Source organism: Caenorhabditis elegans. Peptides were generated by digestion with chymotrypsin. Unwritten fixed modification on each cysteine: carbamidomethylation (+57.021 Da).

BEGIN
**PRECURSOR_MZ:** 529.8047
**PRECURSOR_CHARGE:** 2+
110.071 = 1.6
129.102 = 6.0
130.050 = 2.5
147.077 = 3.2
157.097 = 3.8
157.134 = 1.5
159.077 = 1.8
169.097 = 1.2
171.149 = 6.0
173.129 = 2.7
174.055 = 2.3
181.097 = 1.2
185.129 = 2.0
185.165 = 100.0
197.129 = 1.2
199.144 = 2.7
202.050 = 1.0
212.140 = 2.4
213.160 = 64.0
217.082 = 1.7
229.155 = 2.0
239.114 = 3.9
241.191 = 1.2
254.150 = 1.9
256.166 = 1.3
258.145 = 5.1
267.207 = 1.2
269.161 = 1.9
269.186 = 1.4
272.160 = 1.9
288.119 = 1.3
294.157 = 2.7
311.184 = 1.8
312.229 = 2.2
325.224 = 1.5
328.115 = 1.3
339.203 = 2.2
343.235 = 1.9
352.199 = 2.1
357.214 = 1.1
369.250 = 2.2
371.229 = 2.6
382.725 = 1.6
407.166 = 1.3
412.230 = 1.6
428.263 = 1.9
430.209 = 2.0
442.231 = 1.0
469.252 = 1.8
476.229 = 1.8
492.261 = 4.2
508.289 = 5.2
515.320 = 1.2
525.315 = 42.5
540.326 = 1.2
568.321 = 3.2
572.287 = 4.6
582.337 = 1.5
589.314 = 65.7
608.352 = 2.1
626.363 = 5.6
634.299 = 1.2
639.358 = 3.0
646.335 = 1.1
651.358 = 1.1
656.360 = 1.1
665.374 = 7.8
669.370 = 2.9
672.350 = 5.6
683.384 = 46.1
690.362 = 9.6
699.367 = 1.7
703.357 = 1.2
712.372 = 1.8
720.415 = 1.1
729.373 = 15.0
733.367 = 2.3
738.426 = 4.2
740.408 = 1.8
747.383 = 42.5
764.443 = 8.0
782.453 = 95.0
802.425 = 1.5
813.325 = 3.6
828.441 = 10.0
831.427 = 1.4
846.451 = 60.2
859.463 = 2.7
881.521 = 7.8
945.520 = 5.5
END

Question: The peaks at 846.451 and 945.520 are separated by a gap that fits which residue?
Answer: The gap is 99.069, which matches valine (V), residue mass 99.068.

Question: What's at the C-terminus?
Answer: It is leucine or isoleucine (L/I).

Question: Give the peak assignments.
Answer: 129.10 -> internal-VG-CO | 157.10 -> internal-VG | 159.08 -> internal-GT | 171.15 -> internal-VV-CO | 185.17 -> a2 | 199.14 -> internal-VV | 213.16 -> b2 | 256.17 -> internal-VVG | 258.15 -> internal-VGT | 311.18 -> internal-PGR | 312.23 -> b3 | 357.21 -> internal-VVGT | 369.25 -> b4 | 412.23 -> internal-TPGR | 428.26 -> y4-CH4SO | 492.26 -> y4 | 525.32 -> y5-CH4SO | 572.29 -> y5-NH3 | 589.31 -> y5 | 626.36 -> y6-CH4SO | 672.35 -> y6-H2O | 683.38 -> y7-CH4SO | 690.36 -> y6 | 729.37 -> y7-H2O | 747.38 -> y7 | 782.45 -> y8-CH4SO | 828.44 -> y8-H2O | 846.45 -> y8 | 881.52 -> y9-CH4SO | 945.52 -> y9

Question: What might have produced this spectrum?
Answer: IVVGTPGRM(+15.99)L
Reliability: 0.99

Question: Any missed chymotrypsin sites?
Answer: Missed cleavages: none.

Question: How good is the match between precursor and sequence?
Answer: Taking 529.8050 as the calculated m/z, the error equals -0.5 ppm.

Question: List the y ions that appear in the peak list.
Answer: y4, y5, y6, y7, y8 and y9.

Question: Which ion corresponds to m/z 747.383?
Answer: It is y7 at m/z 747.383: the last 7 residues (GTPGRML), charge 1+.